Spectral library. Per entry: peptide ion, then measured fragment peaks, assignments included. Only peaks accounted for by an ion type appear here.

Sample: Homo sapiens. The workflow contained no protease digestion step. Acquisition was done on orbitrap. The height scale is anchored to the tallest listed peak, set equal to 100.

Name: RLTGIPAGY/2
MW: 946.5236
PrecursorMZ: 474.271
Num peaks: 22
70.065 55 immonium P
86.097 25 immonium L/I
136.076 63 immonium Y
141.103 18 int PA-CO
169.098 30 int PA
182.082 71 y1+
221.093 2 y2-H2O+
226.120 16 int PAG
239.103 35 y2+
310.140 5 y3+
407.193 29 y4+
411.235 2 b4-NH3+
428.263 21 b4+
513.354 70 a5+
524.321 2 b5-NH3+
541.347 100 b5+
638.397 2 b6+
681.441 35 a7+
709.437 31 b7+
738.463 13 a8+
749.435 18 b8-NH3+
766.458 32 b8+
Chance of being right: 0.99

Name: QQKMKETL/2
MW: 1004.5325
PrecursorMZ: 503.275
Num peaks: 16
74.061 19 immonium T
84.045 26 immonium E-H2O
84.082 100 immonium K-NH3
86.097 77 immonium L/I
101.072 13 a1+
102.056 16 immonium E
132.102 35 y1+
233.151 38 y2+
239.117 15 b2-H2O+
490.288 9 y4+
499.231 13 b4-NH3+
749.427 25 y6+
755.395 15 b6-H2O+
756.373 11 b6-NH3+
856.429 19 b7-H2O+
874.447 13 b7+
Chance of being right: 0.99

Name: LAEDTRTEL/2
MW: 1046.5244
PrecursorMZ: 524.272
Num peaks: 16
74.061 2 immonium T
84.045 5 immonium E-H2O
86.097 100 immonium L/I
102.055 4 immonium E
132.102 4 y1+
157.134 39 a2+
185.129 25 b2+
201.088 2 int AE
423.199 10 y7-H2O++
518.299 2 y4+
619.342 35 y5+
734.369 11 y6+
845.403 6 y7-H2O+
863.414 40 y7+
916.444 2 b8+
934.450 29 y8+
Chance of being right: 0.99

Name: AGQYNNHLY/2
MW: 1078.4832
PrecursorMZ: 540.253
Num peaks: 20
84.045 29 immonium Q-NH3
86.097 67 immonium L/I
87.056 13 immonium N
101.072 100 a2+
110.072 24 immonium H
129.066 48 b2+
136.076 74 immonium Y
182.081 43 y1+
186.088 23 int GQ
251.150 12 int HL
252.109 5 int NH
257.125 20 b3+
295.165 5 y2+
366.153 15 int NNH
432.225 12 y3+
479.237 5 int NNHL
529.215 14 int YNNH
546.266 8 y4+
660.309 17 y5+
823.370 38 y6+
Chance of being right: 0.99

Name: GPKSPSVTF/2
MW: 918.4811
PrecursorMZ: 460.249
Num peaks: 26
70.064 19 immonium P
72.081 44 immonium V
74.061 65 immonium T
84.081 8 immonium K-NH3
120.081 53 immonium F
127.087 13 a2+
155.082 9 b2+
166.086 100 y1+
185.093 3 int SP
201.123 4 int VT
226.155 11 int PK
249.122 10 y2-H2O+
265.166 5 b3-H2O+
267.134 77 y2+
283.177 12 b3+
313.187 6 int PKS
353.183 5 b4-NH3+
368.703 3 b8-H2O++
370.210 11 b4+
451.244 7 precursor-H2O++
536.284 13 b6-H2O+
554.293 21 b6+
635.349 17 b7-H2O+
653.362 59 b7+
736.401 11 b8-H2O+
754.409 21 b8+
Chance of being right: 0.99